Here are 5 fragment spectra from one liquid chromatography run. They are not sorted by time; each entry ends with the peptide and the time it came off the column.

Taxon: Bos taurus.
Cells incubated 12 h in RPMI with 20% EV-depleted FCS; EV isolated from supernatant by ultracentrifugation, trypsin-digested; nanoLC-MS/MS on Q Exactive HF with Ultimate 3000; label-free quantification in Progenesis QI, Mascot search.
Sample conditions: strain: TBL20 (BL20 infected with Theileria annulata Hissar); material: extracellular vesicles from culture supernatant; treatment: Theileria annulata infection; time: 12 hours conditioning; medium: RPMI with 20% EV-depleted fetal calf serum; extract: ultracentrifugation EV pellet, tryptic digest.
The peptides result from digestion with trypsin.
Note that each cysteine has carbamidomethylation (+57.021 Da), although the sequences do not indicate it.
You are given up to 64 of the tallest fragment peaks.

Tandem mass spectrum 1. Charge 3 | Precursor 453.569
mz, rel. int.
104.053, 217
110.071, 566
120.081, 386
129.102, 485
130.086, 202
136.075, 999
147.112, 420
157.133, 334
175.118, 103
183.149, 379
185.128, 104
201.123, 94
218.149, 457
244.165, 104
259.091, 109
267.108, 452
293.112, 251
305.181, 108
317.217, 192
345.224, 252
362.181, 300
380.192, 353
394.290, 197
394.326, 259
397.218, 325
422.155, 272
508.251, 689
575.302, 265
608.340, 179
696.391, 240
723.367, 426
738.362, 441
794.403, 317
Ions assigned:
147.11  y1+
218.15  y2+
317.22  y3+
575.30  y5+
738.36  y6+
267.11  b2+
380.19  b3+
508.25  b4+
129.10  y1-H2O+
130.09  y1-NH3+
201.12  y2-NH3+
362.18  b3-H2O+
259.09  internal EE
293.11  internal YE
422.16  internal YEE
110.07  Imm-H
136.08  Imm-Y
Putative peptide: HEIQIYEEVAK
Conf.: high
RT (min): 38.5

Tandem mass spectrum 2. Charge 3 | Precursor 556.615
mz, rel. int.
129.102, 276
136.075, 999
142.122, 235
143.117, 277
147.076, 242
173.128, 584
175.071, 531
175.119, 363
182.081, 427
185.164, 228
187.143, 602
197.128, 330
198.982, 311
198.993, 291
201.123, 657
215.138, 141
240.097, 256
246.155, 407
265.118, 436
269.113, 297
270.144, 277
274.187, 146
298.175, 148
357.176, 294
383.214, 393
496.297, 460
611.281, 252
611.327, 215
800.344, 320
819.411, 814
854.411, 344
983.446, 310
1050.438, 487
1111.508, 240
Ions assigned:
175.12  y1+
246.16  y2+
383.21  y3+
496.30  y4+
611.33  y5+
854.41  y7+
983.45  y8+
1111.51  y9+
215.14  b2+
611.28  y10-H2O++
197.13  b2-H2O+
298.18  b3-H2O+
187.14  a2+
Putative peptide: ITTLQQENEDLHAR
Conf.: high
RT (min): 32.6

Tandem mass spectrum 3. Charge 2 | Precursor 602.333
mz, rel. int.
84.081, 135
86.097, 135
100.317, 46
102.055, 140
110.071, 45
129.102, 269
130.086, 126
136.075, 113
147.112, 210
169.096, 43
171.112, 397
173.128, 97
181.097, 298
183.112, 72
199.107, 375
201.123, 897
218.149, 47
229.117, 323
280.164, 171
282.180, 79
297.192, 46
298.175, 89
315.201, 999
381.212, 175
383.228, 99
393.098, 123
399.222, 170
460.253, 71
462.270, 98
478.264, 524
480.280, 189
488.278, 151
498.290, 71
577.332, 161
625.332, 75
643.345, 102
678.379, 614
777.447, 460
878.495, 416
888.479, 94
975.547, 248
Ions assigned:
147.11  y1+
218.15  y2+
315.20  y3+
478.26  y4+
577.33  y5+
678.38  y6+
777.45  y7+
878.50  y8+
975.55  y9+
488.28  y9++
229.12  b2+
129.10  y1-H2O+
130.09  y1-NH3+
297.19  y3-H2O+
460.25  y4-H2O+
201.12  a2+
298.18  a3+
169.10  internal PA
171.11  internal PT-CO
181.10  internal PT-H2O
199.11  internal PT
399.22  internal PTVT
498.29  internal PTVTV
84.08  Imm-K-NH3
102.06  Imm-E
136.08  Imm-Y
Putative peptide: VEPTVTVYPAK
Conf.: high
RT (min): 38.4

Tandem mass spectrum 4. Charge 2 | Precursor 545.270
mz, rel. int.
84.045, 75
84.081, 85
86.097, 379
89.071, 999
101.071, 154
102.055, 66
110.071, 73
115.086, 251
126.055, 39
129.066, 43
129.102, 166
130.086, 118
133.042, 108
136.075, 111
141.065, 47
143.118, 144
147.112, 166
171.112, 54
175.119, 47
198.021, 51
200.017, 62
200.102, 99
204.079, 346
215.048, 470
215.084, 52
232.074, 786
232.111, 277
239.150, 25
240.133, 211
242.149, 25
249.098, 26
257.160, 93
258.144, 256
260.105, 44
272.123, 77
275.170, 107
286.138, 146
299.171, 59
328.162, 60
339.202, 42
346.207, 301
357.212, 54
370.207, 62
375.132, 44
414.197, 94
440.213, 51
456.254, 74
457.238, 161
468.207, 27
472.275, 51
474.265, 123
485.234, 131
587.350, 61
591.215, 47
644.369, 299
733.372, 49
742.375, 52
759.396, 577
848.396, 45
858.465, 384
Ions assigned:
147.11  y1+
275.17  y2+
346.21  y3+
474.27  y4+
587.35  y5+
644.37  y6+
759.40  y7+
858.47  y8+
232.07  b2+
129.10  y1-H2O+
130.09  y1-NH3+
257.16  y2-H2O+
258.14  y2-NH3+
456.25  y4-H2O+
457.24  y4-NH3+
742.38  y7-NH3+
204.08  a2+
143.12  internal GL-CO
171.11  internal GL
200.10  internal QA
232.11  internal CV-CO
242.15  internal LQ
260.11  internal CV
272.12  internal VDG
286.14  internal DGL
299.17  internal GLQ
328.16  internal QAQ
370.21  internal GLQA
375.13  internal CVD
414.20  internal DGLQ
84.05  Imm-Q-NH3
84.08  Imm-K-NH3
86.10  Imm-L/I
101.07  Imm-Q
133.04  Imm-C(cam)
Putative peptide: ACVDGLQAQK
Conf.: high
RT (min): 26.8

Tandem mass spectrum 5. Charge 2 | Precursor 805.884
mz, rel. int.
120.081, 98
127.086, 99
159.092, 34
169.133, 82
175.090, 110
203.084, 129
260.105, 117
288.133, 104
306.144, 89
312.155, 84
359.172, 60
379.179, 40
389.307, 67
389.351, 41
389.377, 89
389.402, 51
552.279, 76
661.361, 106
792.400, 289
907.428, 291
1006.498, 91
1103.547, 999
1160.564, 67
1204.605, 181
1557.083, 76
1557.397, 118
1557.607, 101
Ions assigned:
661.36  y7+
792.40  y8+
907.43  y9+
1006.50  y10+
1103.55  y11+
552.28  y11++
1204.61  y12+
203.08  b2+
260.11  b3+
175.09  a2+
288.13  internal GFT-H2O
306.14  internal GFT
312.16  internal PVD
120.08  Imm-F
Putative peptide: AMGFTPVDMGSLASAR
Conf.: high
RT (min): 60.5